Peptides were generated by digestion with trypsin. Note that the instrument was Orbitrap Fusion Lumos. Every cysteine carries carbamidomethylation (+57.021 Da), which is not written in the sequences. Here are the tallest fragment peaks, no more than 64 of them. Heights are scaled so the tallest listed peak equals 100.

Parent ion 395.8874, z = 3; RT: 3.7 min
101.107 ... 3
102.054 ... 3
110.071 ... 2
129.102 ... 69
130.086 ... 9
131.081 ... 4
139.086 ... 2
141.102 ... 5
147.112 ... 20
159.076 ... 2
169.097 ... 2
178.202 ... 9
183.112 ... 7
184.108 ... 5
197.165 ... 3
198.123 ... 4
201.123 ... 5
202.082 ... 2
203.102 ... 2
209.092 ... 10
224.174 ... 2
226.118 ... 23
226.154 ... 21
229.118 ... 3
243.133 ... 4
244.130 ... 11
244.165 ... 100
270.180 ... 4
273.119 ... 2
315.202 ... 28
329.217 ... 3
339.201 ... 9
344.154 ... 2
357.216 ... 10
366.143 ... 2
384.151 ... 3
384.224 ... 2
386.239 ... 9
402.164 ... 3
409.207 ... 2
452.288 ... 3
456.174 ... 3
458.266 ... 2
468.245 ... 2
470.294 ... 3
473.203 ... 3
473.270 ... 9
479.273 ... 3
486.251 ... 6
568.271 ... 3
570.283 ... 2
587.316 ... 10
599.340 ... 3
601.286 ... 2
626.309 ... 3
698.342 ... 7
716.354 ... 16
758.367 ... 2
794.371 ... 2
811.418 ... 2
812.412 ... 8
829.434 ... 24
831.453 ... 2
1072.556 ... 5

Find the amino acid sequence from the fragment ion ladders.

Precursor (3+) at m/z 395.8874: neutral mass 1184.640 Da.

y ladder from the C-terminus, baseline water + proton = 19.018:
y1 147.112: +128.094 = K
y2 244.165: +97.053 = P
y3 315.202: +71.037 = A
y4 386.239: +71.037 = A
y5 473.270: +87.031 = S
y6 587.316: +114.046 = N
y7 716.354: +129.038 = E
y8 829.434: +113.080 = L/I
y10 1072.556: +243.122 = tentatively D + K, or R + S, order unknown
From the end of the y ladder to the whole peptide (MH+): 113.09 = L/I

The b-ion series, read from the N-terminus, with a start of 1.007 (one proton):
b2 229.118: +228.111 = tentatively D + L/I, or E + V, or M + P, order unknown
b3 357.216: +128.098 = K
b4 470.294: +113.078 = L/I
b5 599.340: +129.046 = E

Between the cleavages of b 229.118 and y 1072.556, by the precursor mass: 115.02 = D

Spectrum assigned to LDKLENSAAPK (calc. 1184.640 Da). These steps cannot tell L from I.

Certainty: 0.99
Matched peaks: 101.107 imm K, 102.054 imm E, 129.102 y1-H2O, 130.086 y1-NH3, 131.081 internal-SA-CO, 141.102 internal-AP-CO, 147.112 y1, 159.076 internal-SA, 169.097 internal-AP, 201.123 a2, 202.082 internal-NS, 226.154 y2-H2O, 229.118 b2, 243.133 internal-LE, 244.130 internal-DK, 244.165 y2, 273.119 internal-NSA, 315.202 y3, 329.217 a3, 339.201 b3-H2O, 344.154 internal-NSAA, 357.216 b3, 386.239 y4, 402.164 internal-ENSA, 452.288 b4-H2O, 470.294 b4, 473.270 y5, 479.273 y9^2, 486.251 internal-DKLE, 570.283 y6-NH3, 587.316 y6, 599.340 b5, 698.342 y7-H2O, 716.354 y7, 811.418 y8-H2O, 812.412 y8-NH3, 829.434 y8, 1072.556 y10